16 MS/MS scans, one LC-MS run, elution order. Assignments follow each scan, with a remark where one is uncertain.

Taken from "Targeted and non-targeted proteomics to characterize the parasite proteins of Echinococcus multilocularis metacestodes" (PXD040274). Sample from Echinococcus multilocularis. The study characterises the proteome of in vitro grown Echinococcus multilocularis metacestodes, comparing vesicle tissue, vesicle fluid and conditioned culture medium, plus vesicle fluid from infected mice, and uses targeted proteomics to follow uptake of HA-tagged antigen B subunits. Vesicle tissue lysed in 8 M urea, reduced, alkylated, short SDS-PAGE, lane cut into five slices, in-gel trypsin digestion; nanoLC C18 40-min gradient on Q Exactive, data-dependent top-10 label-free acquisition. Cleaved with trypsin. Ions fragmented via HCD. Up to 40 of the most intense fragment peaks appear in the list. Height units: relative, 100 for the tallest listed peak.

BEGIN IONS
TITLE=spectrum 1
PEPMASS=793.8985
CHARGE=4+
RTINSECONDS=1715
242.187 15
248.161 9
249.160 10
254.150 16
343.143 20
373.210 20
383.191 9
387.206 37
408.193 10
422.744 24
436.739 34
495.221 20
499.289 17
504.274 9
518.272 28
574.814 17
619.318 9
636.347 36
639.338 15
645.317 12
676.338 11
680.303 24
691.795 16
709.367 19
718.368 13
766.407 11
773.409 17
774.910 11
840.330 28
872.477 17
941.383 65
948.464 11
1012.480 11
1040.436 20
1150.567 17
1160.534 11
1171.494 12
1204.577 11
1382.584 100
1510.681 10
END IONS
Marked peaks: 1510.681 = y13, 645.317 = b6, 518.272 = y4-H2O
Shortlist:
1. ALADHHVYLEGTLLKPNMVTC(cam)GQSC(cam)TKK isolated at M+1 | low

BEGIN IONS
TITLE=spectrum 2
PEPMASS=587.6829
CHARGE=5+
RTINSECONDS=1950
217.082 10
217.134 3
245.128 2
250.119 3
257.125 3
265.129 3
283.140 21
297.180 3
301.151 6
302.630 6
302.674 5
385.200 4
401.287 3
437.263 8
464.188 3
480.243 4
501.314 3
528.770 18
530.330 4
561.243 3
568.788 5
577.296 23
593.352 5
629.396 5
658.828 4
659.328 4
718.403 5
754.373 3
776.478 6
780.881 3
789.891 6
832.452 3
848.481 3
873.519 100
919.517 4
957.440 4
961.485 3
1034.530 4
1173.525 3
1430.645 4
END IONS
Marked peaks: 593.352 = y4, 297.180 = y4++, 480.243 = y8++, 528.770 = y9++ +P, 577.296 = y10++ +P, 385.200 = y10+++, 658.828 = y11++ +Y, 217.082 = b2 +SE, 1173.525 = b10, 1430.645 = b13 +LSG, 568.788 = y10-NH3++, 464.188 = internal PGHGD, 561.243 = internal PPGHGD, 659.328 = y11++ iso1
Shortlist:
1. SENYDRPPVDLSGWYPPGHGDVYRR isolated at M+2 | fairly high
Source protein: UTP--glucose-1-phosphate uridylyltransferase (EmuJ_000843500, A0A068Y7S5)

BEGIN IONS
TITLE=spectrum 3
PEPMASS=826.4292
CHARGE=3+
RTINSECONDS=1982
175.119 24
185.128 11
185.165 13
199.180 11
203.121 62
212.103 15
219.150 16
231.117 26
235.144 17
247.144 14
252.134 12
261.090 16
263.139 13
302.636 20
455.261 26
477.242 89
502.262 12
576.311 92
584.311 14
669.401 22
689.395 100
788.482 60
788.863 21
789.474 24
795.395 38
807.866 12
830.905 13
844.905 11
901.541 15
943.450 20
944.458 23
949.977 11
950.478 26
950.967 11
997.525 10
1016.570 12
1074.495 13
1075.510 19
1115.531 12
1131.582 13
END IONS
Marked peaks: 175.119 = y1 +R, 477.242 = y5, 576.311 = y6 +V, 689.395 = y7 +L, 901.541 = y9 +IV, 1016.570 = y10 +D, 1131.582 = y11 +D, 231.117 = b2 +VM, 844.905 = b15++, 950.967 = b17++ +VL, 203.121 = a2, 261.090 = internal ME
Shortlist:
1. VMEDSGLKKEDIDDIVLVGGSTR isolated at M+1 | fairly high

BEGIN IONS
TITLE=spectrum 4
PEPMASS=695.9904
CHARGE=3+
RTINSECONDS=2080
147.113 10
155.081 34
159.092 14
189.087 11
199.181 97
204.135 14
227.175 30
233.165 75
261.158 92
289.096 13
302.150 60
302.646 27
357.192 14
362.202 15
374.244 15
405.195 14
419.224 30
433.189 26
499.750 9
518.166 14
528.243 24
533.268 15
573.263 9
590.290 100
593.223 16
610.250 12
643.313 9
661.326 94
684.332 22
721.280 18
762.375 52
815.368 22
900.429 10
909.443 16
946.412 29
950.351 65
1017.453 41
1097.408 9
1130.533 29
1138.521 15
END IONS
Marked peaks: 147.113 = y1 +K, 204.135 = y2 +G, 261.158 = y3 +G, 362.202 = y4 +T, 419.224 = y5 +G, 533.268 = y6 +N, 590.290 = y7 +G, 661.326 = y8 +A, 762.375 = y9 +T, 909.443 = y10 +F, 1138.521 = y13 +GGD, 227.175 = b2 +II, 573.263 = y7-NH3, 643.313 = y8-H2O, 199.181 = a2, 155.081 = internal PG, 289.096 = internal C(cam)Q, 302.150 = internal PGF, 433.189 = internal PGFM, 593.223 = internal PGFMC(cam), 721.280 = internal PGFMC(cam)Q
Shortlist:
1. IIPGFMC(cam)QGGDFTAGNGTGGK isolated at M+1 | high
Source protein: Peptidyl-prolyl cis-trans isomerase (EmuJ_000920600, A0A068YAK8)

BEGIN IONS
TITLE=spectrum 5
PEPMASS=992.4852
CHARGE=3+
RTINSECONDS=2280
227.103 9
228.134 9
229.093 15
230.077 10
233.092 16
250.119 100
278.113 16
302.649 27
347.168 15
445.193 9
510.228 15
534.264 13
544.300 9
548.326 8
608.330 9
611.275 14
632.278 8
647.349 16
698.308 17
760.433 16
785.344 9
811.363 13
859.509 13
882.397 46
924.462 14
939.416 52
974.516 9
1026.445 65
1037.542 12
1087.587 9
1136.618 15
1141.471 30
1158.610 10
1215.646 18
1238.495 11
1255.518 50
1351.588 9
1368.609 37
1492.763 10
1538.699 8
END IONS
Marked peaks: 347.168 = y3 +GDR, 510.228 = y4 +Y, 611.275 = y5 +T, 698.308 = y6 +S, 785.344 = y7 +S, 882.397 = y8 +P, 939.416 = y9 +G, 1026.445 = y10 +S, 1141.471 = y11 +D, 1255.518 = y12 +N, 1368.609 = y13 +L, 1538.699 = y15 +GI, 278.113 = b2 +NY, 811.363 = b7, 924.462 = b8 +I, 1037.542 = b9 +L, 1136.618 = b10 +V, 1492.763 = b14, 974.516 = b18++, 1238.495 = y12-NH3, 1351.588 = y13-NH3, 250.119 = a2, 227.103 = internal PE, 228.134 = internal LN, 229.093 = internal NN, 230.077 = internal ND, 534.264 = internal PEGIH, 647.349 = internal PEGIHI
Shortlist:
1. NYPEGIHILVNNAGILNDSGPSSTYGDR isolated at M+2 | high
Source protein: carbonyl reductase (NADPH) (EmuJ_000115300, A0A087VYI8)

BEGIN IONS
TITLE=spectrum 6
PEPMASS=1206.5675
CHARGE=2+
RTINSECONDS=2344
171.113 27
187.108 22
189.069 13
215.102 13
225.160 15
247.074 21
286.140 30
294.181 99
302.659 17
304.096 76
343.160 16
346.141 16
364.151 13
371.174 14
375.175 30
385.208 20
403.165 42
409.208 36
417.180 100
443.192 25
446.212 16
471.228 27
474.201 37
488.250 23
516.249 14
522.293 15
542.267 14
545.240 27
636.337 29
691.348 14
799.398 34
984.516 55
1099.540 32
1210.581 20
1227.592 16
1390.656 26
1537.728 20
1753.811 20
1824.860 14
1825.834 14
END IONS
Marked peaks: 294.181 = y2 +FK, 409.208 = y3 +D, 522.293 = y4 +L, 636.337 = y5 +N, 799.398 = y6 +Y, 984.516 = y8 +GK, 1099.540 = y9 +D, 1227.592 = y10 +Q, 1390.656 = y11 +Y, 1537.728 = y12 +F, 1753.811 = y14 +SE, 1824.860 = y15 +A, 171.113 = b2 +IG, 417.180 = b4 +MD, 516.249 = b5 +V, 1210.581 = y10-NH3, 488.250 = a5, 187.108 = internal DV-CO, 189.069 = internal GM, 215.102 = internal DV, 247.074 = internal MD, 286.140 = internal DVA, 304.096 = internal GMD, 343.160 = internal NLD, 346.141 = internal MDV, 364.151 = internal SEF, 403.165 = internal GMDV
Shortlist:
1. IGMDVAASEFYQDGKYNLDFK isolated at M+1 | high
Source protein: Enolase (EmuJ_000514200, A0A068Y6F2)

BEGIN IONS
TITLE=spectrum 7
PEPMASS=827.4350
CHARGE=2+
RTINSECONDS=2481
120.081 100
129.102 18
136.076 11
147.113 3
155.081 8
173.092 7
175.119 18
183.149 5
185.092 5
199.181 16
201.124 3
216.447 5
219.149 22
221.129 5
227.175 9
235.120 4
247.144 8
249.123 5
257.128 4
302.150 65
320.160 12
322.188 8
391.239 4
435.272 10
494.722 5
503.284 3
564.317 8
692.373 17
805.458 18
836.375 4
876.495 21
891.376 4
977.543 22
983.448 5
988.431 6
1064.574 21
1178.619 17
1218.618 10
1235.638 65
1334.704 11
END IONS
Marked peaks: 175.119 = y1 +R, 322.188 = y2 +F, 435.272 = y3 +L, 564.317 = y4 +E, 692.373 = y5 +Q, 805.458 = y6 +I, 876.495 = y7 +A, 977.543 = y8 +T, 1064.574 = y9 +S, 1178.619 = y10 +N, 1235.638 = y11 +G, 1334.704 = y12 +V, 173.092 = b2 +AT, 320.160 = b3 +F, 1218.618 = y11-NH3, 155.081 = b2-H2O, 302.150 = b3-H2O, 219.149 = internal FV-CO, 221.129 = internal TF-CO, 247.144 = internal FV, 249.123 = internal TF, 120.081 = F immonium
Shortlist:
1. ATFVGNSTAIQELFR | high
Source protein: Tubulin beta-2 chain (TUB-2, Q9NFZ6)

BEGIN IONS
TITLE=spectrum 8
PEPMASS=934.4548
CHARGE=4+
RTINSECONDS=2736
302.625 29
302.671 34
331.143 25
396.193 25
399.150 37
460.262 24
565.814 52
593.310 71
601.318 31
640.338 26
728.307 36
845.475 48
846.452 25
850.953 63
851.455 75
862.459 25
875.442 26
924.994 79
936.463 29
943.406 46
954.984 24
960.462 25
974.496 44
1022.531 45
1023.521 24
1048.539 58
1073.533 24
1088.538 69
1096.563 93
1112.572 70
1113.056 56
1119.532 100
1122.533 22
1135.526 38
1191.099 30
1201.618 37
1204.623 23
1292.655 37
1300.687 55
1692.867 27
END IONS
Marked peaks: 593.310 = y4, 1119.532 = y9, 974.496 = b9, 1088.538 = b10 +N, 1201.618 = b11 +I, 601.318 = b11++, 1300.687 = b12 +V, 331.143 = internal SGW
Shortlist:
1. KVGYNPDTVNIVPISGWVGDNM(ox)LEPSPNMPWYK isolated at M+1 | very low
2. KVGYNPDTVNIVPISGWVGDNMLEPSPNM(ox)PWYK isolated at M+1 | very low
3. KVGYNPDTVNIVPISGWVGDN(deam)M(ox)LEPSPNMPWYK | very low

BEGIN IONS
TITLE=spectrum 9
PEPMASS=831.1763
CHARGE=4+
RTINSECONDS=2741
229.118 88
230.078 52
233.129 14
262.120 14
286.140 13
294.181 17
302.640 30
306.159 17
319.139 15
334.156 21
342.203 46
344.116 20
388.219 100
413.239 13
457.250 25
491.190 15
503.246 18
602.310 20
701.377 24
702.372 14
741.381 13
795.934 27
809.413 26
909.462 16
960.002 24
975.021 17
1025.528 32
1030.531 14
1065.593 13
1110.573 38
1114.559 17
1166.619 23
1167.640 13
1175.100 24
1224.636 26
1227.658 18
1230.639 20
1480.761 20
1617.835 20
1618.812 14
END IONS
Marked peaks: 388.219 = y4, 503.246 = y5 +D, 602.310 = y6 +V, 701.377 = y7 +V, 1480.761 = y14, 1617.835 = y15 +H, 809.413 = y15++, 909.462 = y17++ +TV, 960.002 = y18++ +T, 1025.528 = y19++ +M, 1110.573 = y21++ +GL, 1175.100 = y22++ +E, 1224.636 = y23++ +V, 286.140 = internal VEG, 319.139 = internal NFG, 342.203 = internal IVE, 491.190 = internal NDNF
Shortlist:
1. VINDNFGIVEGLMTTVHSYTATQKVVDGPSK isolated at M+1 | medium

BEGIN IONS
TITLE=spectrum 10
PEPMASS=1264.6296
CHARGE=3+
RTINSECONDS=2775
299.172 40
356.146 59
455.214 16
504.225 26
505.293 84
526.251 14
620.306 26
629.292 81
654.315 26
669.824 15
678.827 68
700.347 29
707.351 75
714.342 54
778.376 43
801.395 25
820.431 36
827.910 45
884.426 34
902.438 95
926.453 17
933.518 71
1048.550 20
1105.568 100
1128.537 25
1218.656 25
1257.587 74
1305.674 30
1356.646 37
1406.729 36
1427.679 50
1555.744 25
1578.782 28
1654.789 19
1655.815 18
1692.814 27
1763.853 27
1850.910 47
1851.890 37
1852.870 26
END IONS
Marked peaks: 505.293 = y4, 707.351 = y6 +SD, 820.431 = y7 +I, 933.518 = y8 +L, 1048.550 = y9 +D, 1105.568 = y10 +G, 1218.656 = y11 +I, 1305.674 = y12 +S, 1406.729 = y13 +T, 1578.782 = y15 +GD, 1692.814 = y16 +N, 1763.853 = y17 +A, 1850.910 = y18 +S, 504.225 = b4, 700.347 = b6 +PV, 801.395 = b7 +T, 902.438 = b8 +T, 1128.537 = b10 +PE, 1257.587 = b11 +E, 629.292 = b11++, 1356.646 = b12 +V, 678.827 = b12++, 1427.679 = b13 +A, 714.342 = b13++, 1555.744 = b14 +Q, 778.376 = b14++, 1654.789 = b15 +V, 827.910 = b15++, 884.426 = b8-H2O, 669.824 = b12-H2O++, 299.172 = internal VAQ, 356.146 = internal PEE, 455.214 = internal PEEV, 526.251 = internal PEEVA
Shortlist:
1. EMSRPVTTPEEVAQVATISANGDTSIGDLISDAMKR isolated at M+2 | fairly high
2. EMSRPVTTPEEVAQVATISAN(deam)GDTSIGDLISDAMKR isolated at M+1 | very low
Source protein: Heat shock protein 60 (EmuJ_001190900, A0A068XUP7)

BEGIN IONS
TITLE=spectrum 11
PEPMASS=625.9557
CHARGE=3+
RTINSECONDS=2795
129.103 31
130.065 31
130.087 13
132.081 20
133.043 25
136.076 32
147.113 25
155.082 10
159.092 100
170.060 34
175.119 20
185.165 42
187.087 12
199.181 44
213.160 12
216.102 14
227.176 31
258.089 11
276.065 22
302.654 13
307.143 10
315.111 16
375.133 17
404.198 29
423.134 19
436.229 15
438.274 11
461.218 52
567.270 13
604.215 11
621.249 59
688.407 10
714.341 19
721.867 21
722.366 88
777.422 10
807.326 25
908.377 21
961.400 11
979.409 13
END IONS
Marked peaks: 147.113 = y1 +K, 307.143 = y2 +C(cam), 404.198 = y3 +P, 461.218 = y4 +G, 621.249 = y5 +C(cam), 807.326 = y6 +W, 908.377 = y7 +T, 979.409 = y8 +A, 227.176 = b2 +LL, 129.103 = y1-H2O, 130.087 = y1-NH3, 604.215 = y5-NH3, 961.400 = y8-H2O, 199.181 = a2, 155.082 = internal GP, 185.165 = internal LV-CO, 213.160 = internal LV, 258.089 = internal PC(cam), 276.065 = internal C(cam)D, 315.111 = internal C(cam)GP, 375.133 = internal VC(cam)D, 423.134 = internal C(cam)DF, 133.043 = C(cam) immonium, 159.092 = W immonium
Shortlist:
1. LLVC(cam)DFFATWC(cam)GPC(cam)K isolated at M+2 | high
Source protein: Structural maintenance of chromosomes protein (A0A068Y8F2)

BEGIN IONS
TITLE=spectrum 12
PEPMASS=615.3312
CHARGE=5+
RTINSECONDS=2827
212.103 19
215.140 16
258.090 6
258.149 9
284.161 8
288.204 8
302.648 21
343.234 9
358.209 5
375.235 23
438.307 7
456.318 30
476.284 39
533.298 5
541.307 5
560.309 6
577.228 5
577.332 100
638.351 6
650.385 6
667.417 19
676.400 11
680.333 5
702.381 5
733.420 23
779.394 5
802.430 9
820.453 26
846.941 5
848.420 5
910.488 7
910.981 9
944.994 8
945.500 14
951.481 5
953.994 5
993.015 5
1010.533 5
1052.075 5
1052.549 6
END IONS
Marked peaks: 288.204 = y2 +LR, 375.235 = y3 +S, 476.284 = y4 +T, 577.332 = y5 +T, 676.400 = y6 +V, 733.420 = y7 +G, 820.453 = y8 +S, 1052.549 = y10 +TM, 215.140 = b2 +TL, 343.234 = b3 +K, 456.318 = b4 +L, 667.417 = b6 +PN, 910.488 = b16++, 358.209 = y3-NH3, 560.309 = y5-NH3, 438.307 = b4-H2O, 650.385 = b6-NH3, 944.994 = b17-H2O++, 945.500 = b17-NH3++, 1052.075 = b19-H2O++, 212.103 = internal PN, 577.228 = internal PNYSD
Shortlist:
1. TLKLPNPNYSDLNHLVSLTMSGVTTSLR isolated at M+1 | high
Source protein: Tubulin beta-3 chain (TUB-3, Q9NFZ5)

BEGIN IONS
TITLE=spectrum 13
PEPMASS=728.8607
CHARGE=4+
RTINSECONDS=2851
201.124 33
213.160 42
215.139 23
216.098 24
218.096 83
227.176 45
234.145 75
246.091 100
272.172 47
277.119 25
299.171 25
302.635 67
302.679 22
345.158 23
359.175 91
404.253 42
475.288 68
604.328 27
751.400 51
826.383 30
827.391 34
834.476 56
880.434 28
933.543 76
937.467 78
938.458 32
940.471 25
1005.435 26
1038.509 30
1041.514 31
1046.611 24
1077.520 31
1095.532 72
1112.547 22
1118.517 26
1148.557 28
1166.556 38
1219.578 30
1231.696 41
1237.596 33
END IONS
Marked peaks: 234.145 = y2 +SK, 404.253 = y4 +GI, 475.288 = y5 +A, 604.328 = y6 +E, 751.400 = y7 +F, 880.434 = y8 +E, 937.467 = y9 +G, 1038.509 = y10 +T, 1095.532 = y11 +G, 1166.556 = y12 +A, 1237.596 = y13 +A, 246.091 = b2 +NM, 359.175 = b3 +I, 1077.520 = y11-H2O, 1148.557 = y12-H2O, 218.096 = a2, 201.124 = internal IS, 213.160 = internal LV, 215.139 = internal IT, 216.098 = internal SQ, 227.176 = internal IL, 277.119 = internal EF, 299.171 = internal VAAG, 345.158 = internal C(cam)AI
Shortlist:
1. NMITGTSQADC(cam)AILVVAAGTGEFEAGISK isolated at M+1 | fairly high

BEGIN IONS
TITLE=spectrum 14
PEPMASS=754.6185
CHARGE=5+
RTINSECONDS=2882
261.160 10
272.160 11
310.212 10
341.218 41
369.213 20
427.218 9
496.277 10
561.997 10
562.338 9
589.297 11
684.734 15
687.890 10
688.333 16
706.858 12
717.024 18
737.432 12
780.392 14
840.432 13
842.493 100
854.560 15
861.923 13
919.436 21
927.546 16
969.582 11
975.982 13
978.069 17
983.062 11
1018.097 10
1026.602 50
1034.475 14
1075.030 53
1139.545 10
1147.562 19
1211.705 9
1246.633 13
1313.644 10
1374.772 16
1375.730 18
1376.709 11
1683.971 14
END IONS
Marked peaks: 854.560 = y7, 969.582 = y8 +D, 1211.705 = y10 +EL, 1374.772 = y11 +Y, 687.890 = y11++, 737.432 = y12++ +V, 1683.971 = y14 +PL, 842.493 = y14++, 561.997 = y14+++, 927.546 = y16++ +GI, 978.069 = y17++ +T, 1026.602 = y18++ +P, 684.734 = y18+++, 261.160 = b2 +FL, 589.297 = b5 +DNV, 1034.475 = b9, 1147.562 = b10 +I, 1246.633 = b11 +V, 688.333 = b12++ +E, 272.160 = internal TGI, 310.212 = internal PLV, 341.218 = internal LNI, 369.213 = internal IPTG
Shortlist:
1. FLDNVSDKDIVELNIPTGIPLVYELDKNLRPVK isolated at M+2 | medium
2. FLDNVSDKDIVELN(deam)IPTGIPLVYELDKNLRPVK isolated at M+1 | very low
Source protein: phosphoglycerate mutase (2,3-diphosphoglycerate-dependent) (EmuJ_000799500, A0A068YDW9)

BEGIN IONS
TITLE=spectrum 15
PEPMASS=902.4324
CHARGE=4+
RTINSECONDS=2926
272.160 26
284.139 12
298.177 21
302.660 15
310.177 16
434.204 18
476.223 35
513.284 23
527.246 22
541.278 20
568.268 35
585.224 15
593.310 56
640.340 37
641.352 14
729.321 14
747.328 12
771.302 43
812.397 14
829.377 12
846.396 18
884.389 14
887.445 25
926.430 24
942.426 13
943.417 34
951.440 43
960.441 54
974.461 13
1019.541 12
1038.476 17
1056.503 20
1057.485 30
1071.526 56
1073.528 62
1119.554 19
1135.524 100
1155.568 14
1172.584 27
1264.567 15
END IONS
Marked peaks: 310.177 = y2 +YK, 593.310 = y4 +PW, 951.440 = y7 +PNM(ox), 476.223 = y7++, 1038.476 = y8 +S, 1135.524 = y9 +P, 568.268 = y9++, 1264.567 = y10 +E, 434.204 = b4, 747.328 = b7 +PDT, 846.396 = b8 +V, 960.441 = b9 +N, 1073.528 = b10 +I, 1172.584 = b11 +V, 887.445 = y7-CH4SO, 1071.526 = y9-CH4SO, 729.321 = b7-H2O, 829.377 = b8-NH3, 942.426 = b9-H2O, 943.417 = b9-NH3, 1056.503 = b10-NH3, 1155.568 = b11-NH3, 284.139 = internal PW, 298.177 = internal PIS, 527.246 = internal PDTVN, 541.278 = internal PISGW
Shortlist:
1. VGYNPDTVNIVPISGWVGDNMLEPSPNM(ox)PWYK isolated at M+1 | medium
2. VGYNPDTVNIVPISGWVGDN(deam)MLEPSPNM(ox)PWYK | very low

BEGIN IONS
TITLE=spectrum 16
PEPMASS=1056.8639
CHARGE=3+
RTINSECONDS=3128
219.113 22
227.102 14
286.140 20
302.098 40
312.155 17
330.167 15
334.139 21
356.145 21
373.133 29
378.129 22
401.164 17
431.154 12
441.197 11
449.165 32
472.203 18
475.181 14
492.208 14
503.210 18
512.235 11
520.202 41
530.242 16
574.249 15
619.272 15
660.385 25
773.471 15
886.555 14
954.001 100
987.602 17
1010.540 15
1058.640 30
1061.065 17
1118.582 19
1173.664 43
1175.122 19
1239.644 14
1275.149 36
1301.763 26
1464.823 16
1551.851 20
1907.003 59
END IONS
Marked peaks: 660.385 = y5, 773.471 = y6 +I, 886.555 = y7 +L, 987.602 = y8 +T, 1058.640 = y9 +A, 1173.664 = y10 +D, 1301.763 = y11 +K, 1464.823 = y12 +Y, 1551.851 = y13 +S, 1907.003 = y16 +PEE, 954.001 = y16++, 1010.540 = y17++ +L, 1061.065 = y18++ +T, 1118.582 = y19++ +D, 1175.122 = y20++ +L, 1239.644 = y21++ +E, 1275.149 = y22++ +A, 219.113 = b2 +AF, 334.139 = b3 +D, 449.165 = b4 +D, 520.202 = b5 +A, 619.272 = b6 +V, 431.154 = b4-H2O, 492.208 = a5, 227.102 = internal PE, 286.140 = internal DAV, 302.098 = internal DDA, 312.155 = internal LDT-H2O, 330.167 = internal LDT, 356.145 = internal PEE, 378.129 = internal FDD, 401.164 = internal DDAV
Shortlist:
1. AFDDAVAELDTLPEESYKDATLIMQLLR isolated at M+1 | high
Source protein: 14-3-3 protein (EmuJ_001192500, A0A068Y0R4)